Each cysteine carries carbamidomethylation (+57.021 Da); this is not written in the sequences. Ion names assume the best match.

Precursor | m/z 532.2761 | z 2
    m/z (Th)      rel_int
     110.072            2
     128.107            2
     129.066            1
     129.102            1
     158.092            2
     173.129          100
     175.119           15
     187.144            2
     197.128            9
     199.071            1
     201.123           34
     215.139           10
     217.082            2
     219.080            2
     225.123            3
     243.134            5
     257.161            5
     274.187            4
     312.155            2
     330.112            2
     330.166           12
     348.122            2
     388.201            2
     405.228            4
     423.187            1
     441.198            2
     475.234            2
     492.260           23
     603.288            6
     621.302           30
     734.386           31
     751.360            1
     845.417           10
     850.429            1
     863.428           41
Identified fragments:
158.092 → y1-17
173.129 → a2
175.119 → y1
199.071 → internal ES-18
201.123 → b2
215.139 → internal LE-28
217.082 → internal ES
219.080 → internal SM
225.123 → internal LE-18
243.134 → internal LE
257.161 → y2-17
274.187 → y2
312.155 → b3-18
330.112 → internal ESM-18
330.166 → b3
348.122 → internal ESM
388.201 → y3-17
405.228 → y3
475.234 → y4-17
492.260 → y4
603.288 → y5-18
621.302 → y5
734.386 → y6
845.417 → y7-18
863.428 → y7
Putative peptide: SLEIESMVR, probability 0.99
Molecular formula: C44H78N12O16S | Precursor mass error: -0.3 ppm | Explained intensity: 94% | Bond coverage: 7 of 8 | Protein: Dolichyl-diphosphooligosaccharide-protein glycosyltransferase subunit TMEM258 (LOC118270013, A0A9R0EL45) | Position in protein: 2-10 | Precursor neutral mass: 1062.538 Da

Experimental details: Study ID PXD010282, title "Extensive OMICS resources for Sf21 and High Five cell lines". Species in the dataset: Spodoptera frugiperda and Trichoplusia ni. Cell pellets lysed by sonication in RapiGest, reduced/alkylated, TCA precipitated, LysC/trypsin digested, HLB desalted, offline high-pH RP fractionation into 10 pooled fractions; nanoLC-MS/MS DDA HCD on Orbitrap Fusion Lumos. The sample: strain: Sf21; material: cells; extract: tryptic peptides, high pH reversed-phase prefractionated; method: MaxQuant Andromeda peak list, HCD FTMS. Digestion was done with trypsin. Multiply charged fragments may be listed at their singly charged m/z, since the data were charge-deconvoluted.